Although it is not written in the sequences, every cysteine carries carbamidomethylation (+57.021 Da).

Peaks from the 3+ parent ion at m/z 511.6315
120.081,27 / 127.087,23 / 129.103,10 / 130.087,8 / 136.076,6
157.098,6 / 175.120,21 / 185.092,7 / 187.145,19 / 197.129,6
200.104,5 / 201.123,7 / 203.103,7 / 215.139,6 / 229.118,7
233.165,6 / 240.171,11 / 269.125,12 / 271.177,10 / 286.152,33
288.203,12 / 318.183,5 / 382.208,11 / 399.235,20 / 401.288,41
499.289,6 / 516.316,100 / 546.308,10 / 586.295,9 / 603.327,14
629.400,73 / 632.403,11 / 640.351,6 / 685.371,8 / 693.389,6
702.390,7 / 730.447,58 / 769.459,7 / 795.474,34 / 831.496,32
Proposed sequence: (+43.01)-NKLFGVTTLDIIR, probability 60%; or NK(+43.01)LFGVTTLDIIR, probability 30%
Protein: Malate dehydrogenase (mdh, A0A7H8UCD5) | Residues: 141-153 | Measured neutral mass: 1531.873 Da
Peak assignments for the first candidate: [(175.12, "y1"), (288.20, "y2"), (401.29, "y3"), (516.32, "y4"), (629.40, "y5"), (730.45, "y6"), (831.50, "y7"), (286.15, "b2"), (399.24, "b3"), (546.31, "b4"), (603.33, "b5"), (702.39, "b6"), (271.18, "y2-NH3"), (499.29, "y4-NH3"), (269.13, "b2-NH3"), (382.21, "b3-NH3"), (586.30, "b5-NH3"), (685.37, "b6-NH3"), (129.10, "internal GV-CO"), (157.10, "internal GV"), (185.09, "internal TT-H2O"), (187.15, "internal TL-CO"), (197.13, "internal TL-H2O"), (201.12, "internal VT"), (203.10, "internal TT"), (215.14, "internal TL"), (229.12, "internal LD"), (318.18, "internal LFG"), (120.08, "imm. F")]

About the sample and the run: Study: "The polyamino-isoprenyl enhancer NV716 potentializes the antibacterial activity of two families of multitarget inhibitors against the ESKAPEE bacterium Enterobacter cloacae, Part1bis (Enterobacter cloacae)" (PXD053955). The sample is from Enterobacter cloacae. Sample details: strain: ATCC 23355; material: cell lysate; extract: streptavidin enrichment of click-labelled proteins. Proteins were subjected to digestion with trypsin. Instrument = Q Exactive Plus. Fragments with a clear isotope pattern were recalculated as singly charged ions.